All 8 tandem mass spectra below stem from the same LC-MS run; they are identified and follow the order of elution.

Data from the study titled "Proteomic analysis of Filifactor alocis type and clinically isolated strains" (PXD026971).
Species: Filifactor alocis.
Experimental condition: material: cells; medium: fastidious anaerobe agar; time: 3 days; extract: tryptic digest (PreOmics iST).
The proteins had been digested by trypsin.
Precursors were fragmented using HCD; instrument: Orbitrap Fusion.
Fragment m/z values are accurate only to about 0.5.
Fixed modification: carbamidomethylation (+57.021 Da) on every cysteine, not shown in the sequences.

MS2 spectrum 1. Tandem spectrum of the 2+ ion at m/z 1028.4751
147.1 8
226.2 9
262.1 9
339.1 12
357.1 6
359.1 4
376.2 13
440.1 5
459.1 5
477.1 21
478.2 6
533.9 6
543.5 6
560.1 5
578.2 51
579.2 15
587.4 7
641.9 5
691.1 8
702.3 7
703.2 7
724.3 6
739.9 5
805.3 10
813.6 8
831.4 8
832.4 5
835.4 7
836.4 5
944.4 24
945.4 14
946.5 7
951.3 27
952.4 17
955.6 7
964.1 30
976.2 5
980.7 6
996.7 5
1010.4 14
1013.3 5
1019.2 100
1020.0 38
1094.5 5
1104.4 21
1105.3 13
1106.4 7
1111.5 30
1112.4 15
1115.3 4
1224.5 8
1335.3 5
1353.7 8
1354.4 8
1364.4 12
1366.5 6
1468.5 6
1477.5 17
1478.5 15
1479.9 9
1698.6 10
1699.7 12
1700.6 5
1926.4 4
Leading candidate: KPMTEDEICPYITTNDK isolated at M+1 (confidence 99%)
Mods: only the fixed ones | Share of listed intensity explained: 75% | Residues the ladder does not order: T4-E5, P10-Y11
Annotation: 147.1 -> y1, 226.2 -> b2, 262.1 -> y2, 339.1 -> b3-H2O, 357.1 -> b3, 359.1 -> y3-NH3, 376.2 -> y3, 440.1 -> b4-H2O, 459.1 -> y4-H2O, 477.1 -> y4, 478.2 -> y4 iso1, 560.1 -> y5-H2O, 578.2 -> y5, 579.2 -> y5 iso1, 587.4 -> b5, 691.1 -> y6, 702.3 -> b6, 831.4 -> b7, 832.4 -> b7 iso1, 944.4 -> b8, 945.4 -> b8 iso1, 951.3 -> y8, 952.4 -> y8 iso1, 964.1 -> y16 2+, 1019.2 -> prec-H2O 2+, 1094.5 -> y9-NH3, 1104.4 -> b9, 1105.3 -> b9 iso1, 1111.5 -> y9, 1112.4 -> y9 iso1, 1224.5 -> y10, 1353.7 -> y11, 1364.4 -> b11, 1468.5 -> y12, 1477.5 -> b12, 1478.5 -> b12 iso1, 1698.6 -> y14, 1699.7 -> y14 iso1

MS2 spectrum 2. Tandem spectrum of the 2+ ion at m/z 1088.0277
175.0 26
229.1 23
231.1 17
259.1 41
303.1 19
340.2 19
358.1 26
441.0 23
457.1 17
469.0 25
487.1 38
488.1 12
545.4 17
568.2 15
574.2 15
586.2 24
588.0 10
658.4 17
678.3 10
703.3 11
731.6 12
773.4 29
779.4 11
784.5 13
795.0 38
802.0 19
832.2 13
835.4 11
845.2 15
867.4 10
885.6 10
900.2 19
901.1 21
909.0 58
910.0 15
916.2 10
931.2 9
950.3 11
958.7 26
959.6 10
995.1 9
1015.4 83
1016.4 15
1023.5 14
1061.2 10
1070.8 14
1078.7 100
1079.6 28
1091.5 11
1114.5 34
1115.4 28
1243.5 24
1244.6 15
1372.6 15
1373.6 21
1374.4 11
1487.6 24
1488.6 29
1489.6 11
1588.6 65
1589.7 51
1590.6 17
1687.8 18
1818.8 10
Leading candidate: EEVEVTDEEVNQDLEIKR isolated at M+1 (confidence 99%)
Mods: none | Share of listed intensity explained: 67% | Residues the ladder does not order: N11-Q12, E15-I16
Annotation: 175.0 -> y1, 231.1 -> a2, 259.1 -> b2, 303.1 -> y2, 340.2 -> b3-H2O, 358.1 -> b3, 469.0 -> b4-H2O, 487.1 -> b4, 488.1 -> b4 iso1, 545.4 -> y4, 568.2 -> b5-H2O, 586.2 -> b5, 658.4 -> y5, 773.4 -> y6, 795.0 -> y13 2+, 802.0 -> b7, 909.0 -> y15 2+, 931.2 -> b8, 958.7 -> y16 2+, 1015.4 -> y8, 1016.4 -> y8 iso1, 1078.7 -> prec-H2O 2+, 1114.5 -> y9, 1115.4 -> y9 iso1, 1243.5 -> y10, 1244.6 -> y10 iso1, 1372.6 -> y11, 1487.6 -> y12, 1588.6 -> y13, 1589.7 -> y13 iso1, 1687.8 -> y14

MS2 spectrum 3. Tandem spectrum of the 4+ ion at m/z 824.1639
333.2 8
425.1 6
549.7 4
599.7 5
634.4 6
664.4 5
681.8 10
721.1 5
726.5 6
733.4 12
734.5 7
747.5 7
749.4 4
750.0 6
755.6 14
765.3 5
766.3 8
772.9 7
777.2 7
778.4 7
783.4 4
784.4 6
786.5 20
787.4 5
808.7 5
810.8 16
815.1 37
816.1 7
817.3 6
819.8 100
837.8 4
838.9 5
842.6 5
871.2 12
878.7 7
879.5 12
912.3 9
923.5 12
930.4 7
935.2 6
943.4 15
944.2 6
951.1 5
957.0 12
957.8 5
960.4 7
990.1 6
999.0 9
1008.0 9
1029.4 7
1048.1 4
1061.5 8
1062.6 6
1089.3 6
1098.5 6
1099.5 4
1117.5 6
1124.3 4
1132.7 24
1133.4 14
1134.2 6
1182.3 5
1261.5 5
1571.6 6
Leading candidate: ETGHTGVTFVSYQEGKPIYHTNIVMGIGEK isolated at M+1 (confidence 98%)
Mods: none | Share of listed intensity explained: 41% | Residues the ladder does not order: E1-H4, G6-V7, S11-K16, P17-I18, N22-I23, M25-I27, G28-K30
Annotation: 333.2 -> y3, 425.1 -> b4, 634.4 -> y6, 664.4 -> b7-H2O, 681.8 -> y12 2+, 733.4 -> y7, 734.5 -> y7 iso1, 755.6 -> y20 3+, 765.3 -> b8-H2O, 783.4 -> b8, 786.5 -> y14 2+, 871.2 -> y23 3+, 912.3 -> b9-H2O, 923.5 -> y25 3+, 930.4 -> b9, 943.4 -> y17 2+ or y9-NH3, 957.0 -> y26 3+, 960.4 -> y9, 1029.4 -> b10, 1048.1 -> b19 2+, 1061.5 -> y10, 1062.6 -> y10 iso1, 1098.5 -> b11-H2O, 1099.5 -> b11-H2O iso1, 1132.7 -> y20 2+, 1182.3 -> y21 2+, 1261.5 -> b12-H2O, 1571.6 -> y14

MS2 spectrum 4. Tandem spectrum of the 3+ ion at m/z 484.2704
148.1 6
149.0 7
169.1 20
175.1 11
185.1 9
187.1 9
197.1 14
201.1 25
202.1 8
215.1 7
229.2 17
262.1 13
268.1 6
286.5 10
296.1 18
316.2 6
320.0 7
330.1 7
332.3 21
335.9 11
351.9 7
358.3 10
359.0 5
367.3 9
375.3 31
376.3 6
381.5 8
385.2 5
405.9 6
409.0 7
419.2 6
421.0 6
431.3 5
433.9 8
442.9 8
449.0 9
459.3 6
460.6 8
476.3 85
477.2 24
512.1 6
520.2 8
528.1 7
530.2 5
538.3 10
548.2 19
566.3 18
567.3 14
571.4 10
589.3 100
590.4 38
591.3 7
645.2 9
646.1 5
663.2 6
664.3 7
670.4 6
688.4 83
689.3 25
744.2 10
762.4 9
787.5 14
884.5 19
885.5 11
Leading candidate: VESSYPVVLTISR isolated at M+1 (confidence 99%)
Mods: none | Share of listed intensity explained: 69% | Residues the ladder does not order: V1-E2, S4-Y5
Annotation: 175.1 -> y1, 201.1 -> a2, 229.2 -> b2, 262.1 -> y2, 316.2 -> b3, 332.3 -> b6 2+, 335.9 -> y6-H2O 2+, 375.3 -> y3, 376.3 -> y3 iso1, 431.3 -> b8 2+, 433.9 -> y8-H2O 2+, 442.9 -> y8 2+, 459.3 -> y4-NH3, 476.3 -> y4, 477.2 -> y4 iso1, 538.3 -> b10 2+, 548.2 -> b5-H2O, 566.3 -> b5, 571.4 -> y5-H2O, 589.3 -> y5, 590.4 -> y5 iso1, 663.2 -> b6, 670.4 -> y6-H2O, 688.4 -> y6, 689.3 -> y6 iso1, 762.4 -> b7, 787.5 -> y7, 884.5 -> y8, 885.5 -> y8 iso1

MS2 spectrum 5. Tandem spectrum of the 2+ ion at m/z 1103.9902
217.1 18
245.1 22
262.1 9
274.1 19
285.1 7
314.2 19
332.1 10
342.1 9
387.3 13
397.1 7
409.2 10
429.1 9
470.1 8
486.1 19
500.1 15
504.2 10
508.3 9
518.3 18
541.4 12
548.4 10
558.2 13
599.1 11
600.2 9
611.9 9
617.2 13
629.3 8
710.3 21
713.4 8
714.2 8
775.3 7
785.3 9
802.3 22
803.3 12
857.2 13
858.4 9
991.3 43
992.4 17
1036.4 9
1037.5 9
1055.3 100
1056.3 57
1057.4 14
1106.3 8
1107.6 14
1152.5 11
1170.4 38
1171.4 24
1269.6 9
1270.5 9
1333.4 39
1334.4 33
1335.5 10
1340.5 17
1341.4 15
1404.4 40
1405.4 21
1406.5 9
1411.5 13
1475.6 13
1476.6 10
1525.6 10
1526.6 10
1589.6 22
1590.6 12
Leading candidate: MLSADVNAAYDPTFSDVM[+15.9949]DK isolated at M+1 (confidence 99%)
Mods: oxidation on M18 | Share of listed intensity explained: 64% | Residues the ladder does not order: M1-L2, A4-D5, P12-T13, S15-D16, D19-K20
Annotation: 217.1 -> a2, 245.1 -> b2, 262.1 -> y2, 314.2 -> b3-H2O, 332.1 -> b3, 409.2 -> y3, 500.1 -> b5-H2O, 508.3 -> y4, 518.3 -> b5, 599.1 -> b6-H2O, 617.2 -> b6, 710.3 -> y6, 713.4 -> b7-H2O, 714.2 -> b7-NH3, 785.3 -> b8-NH3, 802.3 -> b8, 803.3 -> b8 iso1, 857.2 -> y7, 1036.4 -> b10, 1055.3 -> y9, 1056.3 -> y9 iso1, 1152.5 -> y10-H2O, 1170.4 -> y10, 1171.4 -> y10 iso1, 1333.4 -> y11, 1334.4 -> y11 iso1, 1404.4 -> y12, 1405.4 -> y12 iso1, 1475.6 -> y13, 1476.6 -> y13 iso1, 1589.6 -> y14, 1590.6 -> y14 iso1

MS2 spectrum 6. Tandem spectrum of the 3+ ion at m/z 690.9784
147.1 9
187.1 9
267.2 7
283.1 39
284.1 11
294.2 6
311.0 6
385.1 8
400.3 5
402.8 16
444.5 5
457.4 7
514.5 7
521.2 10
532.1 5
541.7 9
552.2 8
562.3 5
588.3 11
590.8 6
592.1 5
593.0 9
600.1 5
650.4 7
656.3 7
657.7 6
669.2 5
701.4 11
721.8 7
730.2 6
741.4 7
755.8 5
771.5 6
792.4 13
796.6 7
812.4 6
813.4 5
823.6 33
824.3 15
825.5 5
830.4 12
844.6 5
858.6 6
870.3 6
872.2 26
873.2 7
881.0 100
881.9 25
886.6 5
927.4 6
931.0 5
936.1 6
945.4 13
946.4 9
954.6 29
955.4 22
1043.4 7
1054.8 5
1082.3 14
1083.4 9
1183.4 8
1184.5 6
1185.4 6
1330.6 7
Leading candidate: YFN[+0.9840]GEEFTHDEIWGGLR (confidence 90%)
Mods: deamidation on N3 | Share of listed intensity explained: 44% | Residues the ladder does not order: G4-E5, F7-T8, W13-R17
Annotation: 283.1 -> a2, 311.0 -> b2, 541.7 -> y9 2+, 588.3 -> y5, 701.4 -> y6, 730.2 -> y12 2+, 741.4 -> b6, 812.4 -> y7-H2O, 823.6 -> y14 2+, 830.4 -> y7, 870.3 -> b7-H2O, 881.0 -> y15 2+, 927.4 -> y8-H2O, 945.4 -> y8, 946.4 -> y8 iso1, 954.6 -> y16 2+, 1330.6 -> y11

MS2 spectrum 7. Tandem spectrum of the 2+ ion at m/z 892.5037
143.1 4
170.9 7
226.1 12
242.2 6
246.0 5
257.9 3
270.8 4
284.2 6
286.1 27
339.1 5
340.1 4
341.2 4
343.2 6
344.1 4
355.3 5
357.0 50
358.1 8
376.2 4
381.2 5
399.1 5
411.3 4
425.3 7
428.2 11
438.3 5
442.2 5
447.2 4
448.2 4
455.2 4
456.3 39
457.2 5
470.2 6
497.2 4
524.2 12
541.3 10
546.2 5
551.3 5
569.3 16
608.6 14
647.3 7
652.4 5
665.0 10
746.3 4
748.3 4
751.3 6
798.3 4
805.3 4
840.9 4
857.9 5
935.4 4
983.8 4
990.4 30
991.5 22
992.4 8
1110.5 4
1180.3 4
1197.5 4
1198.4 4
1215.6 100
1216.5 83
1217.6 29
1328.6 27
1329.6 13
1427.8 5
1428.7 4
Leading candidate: N[+0.9840]GIAVLPQPFVTVAQTK (confidence 98%)
Mods: deamidation on N1 | Share of listed intensity explained: 69% | Residues the ladder does not order: N1-I3, P7-Q8, P9-F10, V13-A14, Q15-K17
Annotation: 286.1 -> b3, 339.1 -> b4-H2O, 357.0 -> b4, 376.2 -> y3, 428.2 -> a5, 456.3 -> b5, 457.2 -> b5 iso1, 541.3 -> a6, 546.2 -> y5, 551.3 -> b6-H2O, 569.3 -> b6, 608.6 -> y11 2+, 647.3 -> y6, 665.0 -> y12 2+, 746.3 -> y7, 990.4 -> y9, 991.5 -> y9 iso1, 1197.5 -> y11-H2O, 1215.6 -> y11, 1216.5 -> y11 iso1, 1328.6 -> y12, 1329.6 -> y12 iso1, 1427.8 -> y13, 1428.7 -> y13 iso1

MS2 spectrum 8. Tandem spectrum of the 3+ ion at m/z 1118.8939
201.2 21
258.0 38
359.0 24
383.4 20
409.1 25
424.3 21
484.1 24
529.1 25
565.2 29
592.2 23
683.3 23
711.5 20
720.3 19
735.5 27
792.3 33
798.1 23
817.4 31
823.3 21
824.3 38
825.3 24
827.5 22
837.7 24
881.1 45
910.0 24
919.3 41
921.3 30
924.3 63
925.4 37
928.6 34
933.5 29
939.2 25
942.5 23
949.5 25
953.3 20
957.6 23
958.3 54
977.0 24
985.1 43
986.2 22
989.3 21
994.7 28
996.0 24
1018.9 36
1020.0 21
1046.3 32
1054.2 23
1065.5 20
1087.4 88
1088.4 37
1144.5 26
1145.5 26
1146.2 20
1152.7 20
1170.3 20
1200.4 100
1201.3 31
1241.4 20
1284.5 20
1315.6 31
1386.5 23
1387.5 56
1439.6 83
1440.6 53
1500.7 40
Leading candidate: KPVVVCPTIASTDAPCSALSVLYTEEGVFDK isolated at M+1 (confidence 90%)
Mods: only the fixed ones | Share of listed intensity explained: 38% | Residues the ladder does not order: K1-C6, P7-A10, T12-A14, P15-L19, S20-V21, G27-V28, F29-K31
Annotation: 409.1 -> y3, 565.2 -> y5, 683.3 -> b6, 720.3 -> b14 2+, 823.3 -> y7, 924.3 -> y8, 925.4 -> y8 iso1, 958.3 -> y17 2+, 1018.9 -> b20-H2O 2+, 1065.5 -> b10, 1087.4 -> y9, 1088.4 -> y9 iso1, 1152.7 -> b11, 1200.4 -> y10, 1201.3 -> y10 iso1, 1386.5 -> y12, 1439.6 -> b14, 1440.6 -> b14 iso1